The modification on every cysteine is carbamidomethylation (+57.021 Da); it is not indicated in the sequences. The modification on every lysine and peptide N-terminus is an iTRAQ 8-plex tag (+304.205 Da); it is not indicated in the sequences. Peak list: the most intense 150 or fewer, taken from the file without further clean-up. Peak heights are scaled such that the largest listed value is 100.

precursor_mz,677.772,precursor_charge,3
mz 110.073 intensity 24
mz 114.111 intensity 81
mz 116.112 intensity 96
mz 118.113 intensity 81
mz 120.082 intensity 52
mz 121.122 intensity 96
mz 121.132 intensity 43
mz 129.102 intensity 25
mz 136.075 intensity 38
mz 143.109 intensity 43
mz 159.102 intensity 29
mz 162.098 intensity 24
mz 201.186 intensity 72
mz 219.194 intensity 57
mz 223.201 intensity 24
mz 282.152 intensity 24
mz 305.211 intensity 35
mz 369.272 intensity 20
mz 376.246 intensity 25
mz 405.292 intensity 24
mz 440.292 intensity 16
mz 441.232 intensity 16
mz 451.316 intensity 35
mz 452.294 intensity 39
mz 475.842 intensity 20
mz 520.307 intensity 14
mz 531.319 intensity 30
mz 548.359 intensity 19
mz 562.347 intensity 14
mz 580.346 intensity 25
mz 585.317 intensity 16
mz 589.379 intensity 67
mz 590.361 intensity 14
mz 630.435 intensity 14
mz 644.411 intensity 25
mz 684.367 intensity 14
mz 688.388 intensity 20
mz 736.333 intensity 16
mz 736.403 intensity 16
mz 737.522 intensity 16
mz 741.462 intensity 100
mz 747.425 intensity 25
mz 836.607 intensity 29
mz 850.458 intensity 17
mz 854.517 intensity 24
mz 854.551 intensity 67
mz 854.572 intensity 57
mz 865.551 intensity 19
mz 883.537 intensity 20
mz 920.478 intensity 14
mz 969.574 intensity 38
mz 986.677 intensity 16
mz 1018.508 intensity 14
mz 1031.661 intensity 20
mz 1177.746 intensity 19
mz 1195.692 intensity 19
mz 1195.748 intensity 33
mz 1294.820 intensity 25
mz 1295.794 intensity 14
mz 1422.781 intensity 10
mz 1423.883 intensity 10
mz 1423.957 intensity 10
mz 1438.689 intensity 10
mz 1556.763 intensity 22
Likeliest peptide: KVILDLPLVIGSR
Assignment confidence: high
Mods: only the fixed ones; Elemental formula: C80[13C]14H167N23[15N]2O23; Monoisotopic mass: 2030.3077 Da; Share of listed intensity explained: 41%; Bonds covered: 7 of 12; Protein match: Thioredoxin-interacting protein (TXNIP, A0ABI8A7T7); Order taken from the database: V9-R13
Interpreted peaks:
m/z 114.111: tag reporter
m/z 116.112: tag reporter
m/z 118.113: tag reporter
m/z 121.122: tag reporter
m/z 305.211: whole tag
m/z 531.319: y5
m/z 589.379: y11-H2O++
m/z 644.411: y6
m/z 737.522: b1
m/z 741.462: y7
m/z 854.551: y8
m/z 969.574: y9
m/z 1177.746: y11-H2O
m/z 1195.748: y11
m/z 1294.820: y12

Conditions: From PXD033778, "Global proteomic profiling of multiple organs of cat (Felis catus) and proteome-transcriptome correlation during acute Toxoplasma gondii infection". Species of origin: Felis catus. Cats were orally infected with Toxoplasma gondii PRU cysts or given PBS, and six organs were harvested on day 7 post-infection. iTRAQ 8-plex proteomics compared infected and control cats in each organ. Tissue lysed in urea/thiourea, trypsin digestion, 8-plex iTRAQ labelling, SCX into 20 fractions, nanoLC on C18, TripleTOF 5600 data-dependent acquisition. Sample conditions: time: 7 days post-infection. Protease used: trypsin. Which instrument? TripleTOF 5600.